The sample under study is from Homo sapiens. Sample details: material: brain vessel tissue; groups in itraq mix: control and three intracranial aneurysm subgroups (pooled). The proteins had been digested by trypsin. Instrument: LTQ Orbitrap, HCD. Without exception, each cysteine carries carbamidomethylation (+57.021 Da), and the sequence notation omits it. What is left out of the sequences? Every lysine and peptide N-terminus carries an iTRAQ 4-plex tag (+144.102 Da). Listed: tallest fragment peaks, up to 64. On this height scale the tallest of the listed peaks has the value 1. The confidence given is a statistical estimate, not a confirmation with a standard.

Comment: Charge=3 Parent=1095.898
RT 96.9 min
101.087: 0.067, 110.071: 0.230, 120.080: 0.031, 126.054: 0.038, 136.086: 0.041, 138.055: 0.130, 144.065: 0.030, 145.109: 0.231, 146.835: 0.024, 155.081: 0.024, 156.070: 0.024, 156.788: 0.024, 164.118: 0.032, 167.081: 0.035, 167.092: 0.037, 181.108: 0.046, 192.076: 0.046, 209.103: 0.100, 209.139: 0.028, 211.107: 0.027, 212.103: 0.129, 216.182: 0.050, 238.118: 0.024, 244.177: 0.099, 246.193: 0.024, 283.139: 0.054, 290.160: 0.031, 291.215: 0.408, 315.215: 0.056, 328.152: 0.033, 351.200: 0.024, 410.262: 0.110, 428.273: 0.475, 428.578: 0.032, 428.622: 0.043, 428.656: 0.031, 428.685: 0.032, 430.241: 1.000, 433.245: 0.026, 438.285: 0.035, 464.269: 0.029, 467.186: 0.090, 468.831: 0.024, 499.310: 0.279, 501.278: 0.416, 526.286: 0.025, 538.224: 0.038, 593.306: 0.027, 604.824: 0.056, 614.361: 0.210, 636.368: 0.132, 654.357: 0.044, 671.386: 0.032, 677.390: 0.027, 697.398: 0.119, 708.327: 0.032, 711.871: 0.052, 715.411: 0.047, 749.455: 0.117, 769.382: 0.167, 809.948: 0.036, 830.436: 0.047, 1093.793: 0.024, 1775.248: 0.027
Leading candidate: VADALTN(+0.98)AVAHVDDMPNALSALSDLHAHK, probability 99%
Molecular formula: C136[13C]6H229N39[15N]2O46S; Calculated monoisotopic mass: 3284.6703 Da; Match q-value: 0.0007; Residues whose order the peaks leave open: A8-H11, M15-D24
Assignments:
imm(H)	110.071
cleaved tag	145.109
internal AH-CO	181.108
internal AH	209.103
internal PN	212.103
a1	216.182
b1	244.177
internal PNA	283.139
y1	291.215
b2	315.215
y2-H2O	410.262
y2	428.273
b3	430.241
internal HVDD	467.186
y3	499.310
b4	501.278
b11++	604.824
b5	614.361
y4	636.368
b12++	654.357
b6-H2O	697.398
b13++	711.871
b6	715.411
y5	749.455
b14++	769.382
b7	830.436